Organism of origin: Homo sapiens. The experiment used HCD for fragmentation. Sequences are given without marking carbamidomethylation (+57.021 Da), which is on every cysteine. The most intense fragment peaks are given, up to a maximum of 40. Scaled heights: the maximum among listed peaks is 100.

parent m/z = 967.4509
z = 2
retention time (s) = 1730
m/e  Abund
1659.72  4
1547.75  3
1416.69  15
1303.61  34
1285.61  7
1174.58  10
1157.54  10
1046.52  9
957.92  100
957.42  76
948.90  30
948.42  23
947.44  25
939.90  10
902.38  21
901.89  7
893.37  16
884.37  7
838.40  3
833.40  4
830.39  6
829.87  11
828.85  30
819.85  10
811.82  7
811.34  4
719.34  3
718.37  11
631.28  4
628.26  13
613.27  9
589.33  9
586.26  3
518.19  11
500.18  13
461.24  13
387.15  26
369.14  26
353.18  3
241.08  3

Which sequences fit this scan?
EEQMIEQVNDEKGEQK
How sure: 99%
Lower-ranked matches: none

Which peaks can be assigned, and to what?
1303.61 y11 | 369.14 b3-18 | 387.15 b3 | 947.44 y8 | 1416.69 y12 | 500.18 b4-18 | 461.24 y4 | 718.37 y6 | 518.19 b4 | 1174.58 y10 | 1157.54 y10-17 | 1046.52 y9 | 589.33 y5 | 613.27 b5-18 | 1285.61 y11-18 | 631.28 b5 | 1659.72 b14 | 833.40 y7 | 838.40 y14(2+) | 241.08 b2-18 | 1547.75 y13